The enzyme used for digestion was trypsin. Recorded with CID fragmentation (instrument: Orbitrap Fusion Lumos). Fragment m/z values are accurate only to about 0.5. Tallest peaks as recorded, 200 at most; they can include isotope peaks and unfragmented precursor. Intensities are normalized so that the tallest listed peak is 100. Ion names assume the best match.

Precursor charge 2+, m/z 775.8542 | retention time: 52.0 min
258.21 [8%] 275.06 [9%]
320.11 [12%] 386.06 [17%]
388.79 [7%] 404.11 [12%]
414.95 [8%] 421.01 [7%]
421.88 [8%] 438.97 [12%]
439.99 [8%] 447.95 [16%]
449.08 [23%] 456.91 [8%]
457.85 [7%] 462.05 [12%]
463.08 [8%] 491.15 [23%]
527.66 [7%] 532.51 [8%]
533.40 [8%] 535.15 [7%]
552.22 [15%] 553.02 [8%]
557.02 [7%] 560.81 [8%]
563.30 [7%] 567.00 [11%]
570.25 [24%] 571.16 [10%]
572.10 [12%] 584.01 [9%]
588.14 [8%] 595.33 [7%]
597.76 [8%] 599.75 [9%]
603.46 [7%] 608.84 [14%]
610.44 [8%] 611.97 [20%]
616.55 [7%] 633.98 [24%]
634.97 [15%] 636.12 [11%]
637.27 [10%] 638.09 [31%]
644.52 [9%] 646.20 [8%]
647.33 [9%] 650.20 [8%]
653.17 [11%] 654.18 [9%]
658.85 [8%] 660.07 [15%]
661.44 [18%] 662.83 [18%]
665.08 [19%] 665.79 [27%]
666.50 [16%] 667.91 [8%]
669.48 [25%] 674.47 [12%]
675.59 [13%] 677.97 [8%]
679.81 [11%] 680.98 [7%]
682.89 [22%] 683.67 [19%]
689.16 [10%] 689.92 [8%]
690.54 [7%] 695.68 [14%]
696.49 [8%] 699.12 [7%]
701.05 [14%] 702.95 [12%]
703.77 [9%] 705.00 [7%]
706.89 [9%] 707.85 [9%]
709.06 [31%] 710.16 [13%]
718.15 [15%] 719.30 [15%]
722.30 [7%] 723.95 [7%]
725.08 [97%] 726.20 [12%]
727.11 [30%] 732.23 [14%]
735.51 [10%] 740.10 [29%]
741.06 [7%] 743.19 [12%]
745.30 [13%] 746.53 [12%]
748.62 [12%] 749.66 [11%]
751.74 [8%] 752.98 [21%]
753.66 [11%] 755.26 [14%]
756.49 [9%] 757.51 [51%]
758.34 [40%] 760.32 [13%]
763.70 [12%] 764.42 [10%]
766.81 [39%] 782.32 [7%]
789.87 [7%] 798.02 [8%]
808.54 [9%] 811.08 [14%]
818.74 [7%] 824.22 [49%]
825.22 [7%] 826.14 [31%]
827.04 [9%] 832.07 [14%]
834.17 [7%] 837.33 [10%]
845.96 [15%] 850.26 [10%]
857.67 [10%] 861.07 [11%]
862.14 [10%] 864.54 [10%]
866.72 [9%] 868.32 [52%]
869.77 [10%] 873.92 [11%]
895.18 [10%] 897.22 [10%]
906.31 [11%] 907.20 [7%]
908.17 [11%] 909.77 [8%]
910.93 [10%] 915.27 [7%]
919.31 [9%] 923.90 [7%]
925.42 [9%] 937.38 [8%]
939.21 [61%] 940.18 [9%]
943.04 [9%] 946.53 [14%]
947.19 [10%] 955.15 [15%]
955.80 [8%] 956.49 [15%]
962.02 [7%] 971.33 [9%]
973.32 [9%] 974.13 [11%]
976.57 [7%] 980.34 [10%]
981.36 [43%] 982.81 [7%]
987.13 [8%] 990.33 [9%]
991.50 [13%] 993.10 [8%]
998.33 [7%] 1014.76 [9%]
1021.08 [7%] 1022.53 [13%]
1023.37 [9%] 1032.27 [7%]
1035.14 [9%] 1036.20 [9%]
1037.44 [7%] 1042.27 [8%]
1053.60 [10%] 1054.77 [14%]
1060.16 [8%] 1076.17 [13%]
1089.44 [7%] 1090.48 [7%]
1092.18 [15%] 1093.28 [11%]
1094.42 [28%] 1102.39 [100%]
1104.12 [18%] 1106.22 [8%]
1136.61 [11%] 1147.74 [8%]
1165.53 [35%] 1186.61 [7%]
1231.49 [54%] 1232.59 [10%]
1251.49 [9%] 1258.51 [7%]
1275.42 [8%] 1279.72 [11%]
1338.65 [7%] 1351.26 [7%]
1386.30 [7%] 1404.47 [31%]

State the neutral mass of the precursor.
It comes to 1549.694 Da, via (m/z − 1.00728) × 2.

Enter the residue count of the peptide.
A total of 13 residues.

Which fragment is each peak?
275.06 y2 +QK; 404.11 y3 +E; 491.15 y4 +S; 638.09 y5 +F; 725.08 y6 +S; 824.22 y7 +V; 939.21 y8 +D; 1102.39 y9 +Y; 1231.49 y10 +E; 320.11 b3 +YGV; 449.08 b4 +E; 611.97 b5 +Y; 727.11 b6 +D; 826.14 b7 +V; 1060.16 b9 +SF; 1404.47 b12 +SEQ; 709.06 b6-H2O; 895.18 b8-H2O; 1042.27 b9-H2O; 1258.51 b11-H2O; 1386.30 b12-H2O; 421.01 a4; 699.12 a6; 1032.27 a9; 766.81 parent-H2O 2+; 710.16 b6-H2O 13C; 726.20 y6 13C; 825.22 y7 13C; 827.04 b7 13C; 940.18 y8 13C; 1232.59 y10 13C

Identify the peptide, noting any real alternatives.
YGVEYDVSFSEQK
Probability correct: 99%
Competing matches: none

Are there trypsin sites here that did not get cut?
No, none.

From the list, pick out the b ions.
b3, b4, b5, b6, b7, b9 and b12.